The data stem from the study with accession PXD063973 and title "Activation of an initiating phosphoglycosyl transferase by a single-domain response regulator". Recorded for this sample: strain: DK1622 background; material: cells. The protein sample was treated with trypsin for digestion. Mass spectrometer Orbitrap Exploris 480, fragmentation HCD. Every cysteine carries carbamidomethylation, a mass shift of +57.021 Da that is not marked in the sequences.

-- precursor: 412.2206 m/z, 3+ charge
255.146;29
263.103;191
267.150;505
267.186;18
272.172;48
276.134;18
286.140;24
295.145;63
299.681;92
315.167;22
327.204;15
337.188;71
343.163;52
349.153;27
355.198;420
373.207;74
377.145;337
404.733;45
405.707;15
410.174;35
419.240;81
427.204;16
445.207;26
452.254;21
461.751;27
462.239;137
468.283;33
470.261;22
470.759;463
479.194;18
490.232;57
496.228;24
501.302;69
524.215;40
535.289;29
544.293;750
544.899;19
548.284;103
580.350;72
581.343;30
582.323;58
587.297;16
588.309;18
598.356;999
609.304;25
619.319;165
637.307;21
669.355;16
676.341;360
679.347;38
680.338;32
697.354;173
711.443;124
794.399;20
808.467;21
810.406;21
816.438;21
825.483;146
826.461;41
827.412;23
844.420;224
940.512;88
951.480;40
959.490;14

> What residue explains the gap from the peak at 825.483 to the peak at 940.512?
The spacing of 115.029 matches aspartate (D), whose residue mass is 115.027.

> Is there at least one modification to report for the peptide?
Modifications to report: none.

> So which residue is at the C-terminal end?
K, that is, lysine.

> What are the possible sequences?
FFDNLPKEPK (99%)

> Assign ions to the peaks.
373.207 [y3], 501.302 [y4], 598.356 [y5], 299.681 [y5^2], 711.443 [y6], 825.483 [y7], 940.512 [y8], 470.759 [y8^2], 544.293 [y9^2], 295.145 [b2], 410.174 [b3], 524.215 [b4], 355.198 [y3-H2O], 580.350 [y5-H2O], 404.733 [y7-NH3^2], 461.751 [y8-H2O^2], 535.289 [y9-H2O^2], 267.150 [a2], 263.103 [int FD], 343.163 [int DNL], 377.145 [int FDN], 452.254 [int PKEP], 468.283 [int LPKE], 490.232 [int FDNL]

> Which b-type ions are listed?
b2, b3 and b4.